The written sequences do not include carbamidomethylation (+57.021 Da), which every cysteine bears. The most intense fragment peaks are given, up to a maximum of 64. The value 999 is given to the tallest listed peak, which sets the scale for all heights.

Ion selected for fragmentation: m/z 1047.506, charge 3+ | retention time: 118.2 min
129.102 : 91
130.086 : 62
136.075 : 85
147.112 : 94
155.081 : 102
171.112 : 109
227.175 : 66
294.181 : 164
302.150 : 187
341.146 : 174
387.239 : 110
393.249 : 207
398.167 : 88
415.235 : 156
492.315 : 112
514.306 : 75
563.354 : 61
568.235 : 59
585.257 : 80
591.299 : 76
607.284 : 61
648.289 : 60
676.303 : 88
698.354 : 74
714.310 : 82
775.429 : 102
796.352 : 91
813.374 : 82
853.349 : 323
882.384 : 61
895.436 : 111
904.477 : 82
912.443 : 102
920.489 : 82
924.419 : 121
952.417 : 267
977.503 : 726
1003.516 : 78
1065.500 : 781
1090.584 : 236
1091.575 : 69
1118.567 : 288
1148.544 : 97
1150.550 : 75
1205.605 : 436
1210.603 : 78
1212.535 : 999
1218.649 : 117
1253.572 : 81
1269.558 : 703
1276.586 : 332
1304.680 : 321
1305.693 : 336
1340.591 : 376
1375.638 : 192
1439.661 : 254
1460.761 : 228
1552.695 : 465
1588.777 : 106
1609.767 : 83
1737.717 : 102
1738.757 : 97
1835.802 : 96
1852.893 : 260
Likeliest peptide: [-17.0265]-QFPTSGDHVLM[+15.9949]GPGEGAGVVDIGDNQAVVFK (secure)
PTMs: cyclisation to pyroglutamate on the N-terminus and oxidation on M11
Theoretical neutral mass: 3139.4921 Da
Intensity explained: 61%
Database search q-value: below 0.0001
Stretches of unproven order: Q1-H8, P13-E15, G16-A17, G18-V19, D24-Q26
Fragment ions: 129.102 (y1-H2O); 130.086 (y1-NH3); 147.112 (y1); 155.081 (int(GP)); 171.112 (int(IG)); 294.181 (y2); 341.146 (int(GPGE)); 393.249 (y3); 492.315 (y4); 563.354 (y5); 796.352 (b16-H2O++); 853.349 (b8); 920.489 (y8); 924.419 (a9); 952.417 (b9); 977.503 (y9); 1065.500 (b10); 1090.584 (y10); 1205.605 (y11); 1212.535 (b11); 1269.558 (b12); 1304.680 (y12); 1305.693 (y12 isotope); 1460.761 (y14); 1552.695 (b15)

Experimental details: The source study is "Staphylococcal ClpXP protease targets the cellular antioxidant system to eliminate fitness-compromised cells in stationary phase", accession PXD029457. Sample: Staphylococcus aureus. Enzyme: trypsin. The spectra were recorded on Orbitrap Fusion Lumos.